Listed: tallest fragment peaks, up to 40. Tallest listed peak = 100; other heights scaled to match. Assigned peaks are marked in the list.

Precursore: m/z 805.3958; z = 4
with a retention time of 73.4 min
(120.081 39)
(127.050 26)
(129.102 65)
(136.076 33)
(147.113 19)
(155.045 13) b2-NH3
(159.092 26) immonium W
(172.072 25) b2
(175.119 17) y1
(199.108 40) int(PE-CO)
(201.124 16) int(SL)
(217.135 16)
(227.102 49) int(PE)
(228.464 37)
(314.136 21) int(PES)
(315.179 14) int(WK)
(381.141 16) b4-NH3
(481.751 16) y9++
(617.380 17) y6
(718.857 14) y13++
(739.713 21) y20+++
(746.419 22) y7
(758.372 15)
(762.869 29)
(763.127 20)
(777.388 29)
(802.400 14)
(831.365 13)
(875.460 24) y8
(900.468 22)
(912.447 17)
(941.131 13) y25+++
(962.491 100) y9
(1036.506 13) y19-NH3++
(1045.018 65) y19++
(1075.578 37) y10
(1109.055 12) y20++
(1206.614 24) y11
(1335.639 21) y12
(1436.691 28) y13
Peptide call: GNPESSLMWKPQEQAVTEMISEESGKGLR
Estimated confidence: highly likely, 90%
Mods: none; Monoisotopic mass: 3217.5384 Da; Precursor mass error: +4.9 ppm; Bond coverage: 13 of 28; Protein's organism: Homo sapiens; Stretches of unproven order: G1-N2, P3-E4, S5-W9, P11-V16, S24-L28

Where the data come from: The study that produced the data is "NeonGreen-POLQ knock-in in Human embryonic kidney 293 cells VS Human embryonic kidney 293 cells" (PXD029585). The sample was sourced from Homo sapiens. Experimental condition: strain: HEK-293T; material: nuclear extract; extract: mNeonGreen-Trap immunoprecipitation. Proteins were cut into peptides with trypsin. Fragmentation: HCD; instrument: Orbitrap Exploris 480.